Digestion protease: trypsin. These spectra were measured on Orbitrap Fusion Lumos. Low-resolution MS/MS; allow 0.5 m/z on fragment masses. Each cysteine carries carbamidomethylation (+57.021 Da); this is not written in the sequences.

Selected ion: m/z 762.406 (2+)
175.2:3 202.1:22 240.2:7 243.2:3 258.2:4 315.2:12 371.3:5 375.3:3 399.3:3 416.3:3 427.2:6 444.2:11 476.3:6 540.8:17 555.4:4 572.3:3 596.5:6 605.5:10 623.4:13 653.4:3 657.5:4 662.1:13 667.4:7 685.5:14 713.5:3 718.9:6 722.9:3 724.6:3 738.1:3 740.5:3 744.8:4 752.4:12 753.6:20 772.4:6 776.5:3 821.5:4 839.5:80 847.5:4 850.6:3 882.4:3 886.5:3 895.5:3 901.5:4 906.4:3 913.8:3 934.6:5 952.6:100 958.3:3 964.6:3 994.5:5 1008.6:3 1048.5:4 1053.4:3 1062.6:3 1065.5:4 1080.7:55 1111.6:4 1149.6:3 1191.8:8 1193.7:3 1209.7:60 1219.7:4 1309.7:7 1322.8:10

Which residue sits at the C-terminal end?
R, arginine.

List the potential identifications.
1. SNIEKLSEFTLSR [firm, 99%]

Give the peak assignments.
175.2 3 y1
202.1 22 b2
240.2 7 unassigned
243.2 3 unassigned
258.2 4 unassigned
315.2 12 b3
371.3 5 unassigned
375.3 3 y3
399.3 3 unassigned
416.3 3 a4
427.2 6 b4-17
444.2 11 b4
476.3 6 y4
540.8 17 y9^2
555.4 4 b5-17
572.3 3 b5
596.5 6 unassigned
605.5 10 y10^2
623.4 13 y5
653.4 3 unassigned
657.5 4 a6
662.1 13 y11^2
667.4 7 b6-18
685.5 14 b6
713.5 3 unassigned
718.9 6 unassigned
722.9 3 unassigned
724.6 3 unassigned
738.1 3 unassigned
740.5 3 unassigned
744.8 4 unassigned
752.4 12 y6
753.6 20 precursor-18^2
772.4 6 b7
776.5 3 unassigned
821.5 4 y7-18
839.5 80 y7
847.5 4 unassigned
850.6 3 unassigned
882.4 3 unassigned
886.5 3 unassigned
895.5 3 unassigned
901.5 4 b8
906.4 3 unassigned
913.8 3 unassigned
934.6 5 y8-18
952.6 100 y8
958.3 3 unassigned
964.6 3 unassigned
994.5 5 unassigned
1008.6 3 unassigned
1048.5 4 b9
1053.4 3 unassigned
1062.6 3 y9-18
1065.5 4 unassigned
1080.7 55 y9
1111.6 4 unassigned
1149.6 3 b10
1191.8 8 y10-18
1193.7 3 unassigned
1209.7 60 y10
1219.7 4 unassigned
1309.7 7 unassigned
1322.8 10 y11

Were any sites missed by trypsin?
After K5; 1 in total.

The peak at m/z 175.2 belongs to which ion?
The ion y1 accounts for m/z 175.2: the last residue (R), charge 1+.

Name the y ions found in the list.
y1, y3, y4, y5, y6, y7, y8, y9, y10 and y11.

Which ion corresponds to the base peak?
The signal at m/z 952.6 corresponds to y8, namely the last 8 residues (LSEFTLSR), charge 1+.